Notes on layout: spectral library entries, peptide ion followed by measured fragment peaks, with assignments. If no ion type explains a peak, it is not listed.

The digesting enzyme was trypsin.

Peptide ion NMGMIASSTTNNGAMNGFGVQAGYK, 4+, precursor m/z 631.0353
218.101 32 a2
229.066 33 b2-NH3
229.097 17 internal NN
246.093 100 b2
285.160 15 internal GVQ
286.082 17 b3-NH3
286.115 19 internal NNG
303.117 90 b3
310.174 25 y2
367.193 36 y3
406.154 27 a4
434.149 17 b4
438.240 53 y4
549.285 15 y5-NH3
566.285 34 y5
665.362 14 y6
705.345 13 y7-NH3
722.383 77 y7
869.468 20 y8
926.473 16 y9
1023.465 17 y10-NH3
1040.514 17 y10
Confidence: 99%

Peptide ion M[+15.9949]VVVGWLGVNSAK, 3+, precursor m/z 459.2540
218.156 46 y2
219.116 53 a2
247.118 39 b2
282.184 39 b3-CH4SO
305.188 33 y3
318.195 33 a3
346.173 61 b3
402.188 46 y4-NH3
419.231 33 y4
518.279 59 y5
575.308 100 y6
688.380 20 y7
Confidence: 99%

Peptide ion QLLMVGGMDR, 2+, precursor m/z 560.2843
214.156 21 a2
460.178 16 y4-H2O
518.190 12 y5-NH3
535.230 26 y5
551.269 27 parent-H2O++
616.310 10 y6-H2O
617.277 16 y6-NH3
634.276 47 y6
765.329 57 y7
878.394 100 y8
991.525 11 y9
Confidence: 99%

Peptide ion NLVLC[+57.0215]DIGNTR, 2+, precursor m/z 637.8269
158.096 5 y1-NH3
175.122 13 y1
200.143 100 a2
211.116 8 b2-NH3
213.163 5 internal LV
228.140 34 b2
255.113 4 internal GNT-H2O
259.148 5 y2-NH3
273.120 4 internal GNT
276.169 8 y2
309.192 7 b3-H2O
310.185 11 b3-NH3
327.204 18 b3
373.187 9 y3-NH3
447.225 6 y4
488.216 6 internal VLC[+57.0215]D
543.295 5 y5-NH3
560.311 49 y5
675.335 13 y6
835.376 15 y7
948.445 60 y8
1047.511 26 y9
Confidence: 99%

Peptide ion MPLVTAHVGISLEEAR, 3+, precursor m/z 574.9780
175.122 57 y1
229.138 17 y2-NH3
246.161 83 y2
292.145 19 internal TAH-H2O
294.152 20 internal HVG
308.174 22 internal AHV
310.151 60 internal TAH
310.218 32 internal PLV
330.164 22 internal SLE
342.188 43 b3
375.191 26 y3
409.219 31 y7++
411.261 17 internal PLVT
504.237 22 y4
617.323 41 y5
704.363 43 y6
817.427 24 y7
874.469 100 y8
973.524 53 y9
1110.589 44 y10
1181.639 27 y11
Confidence: 99%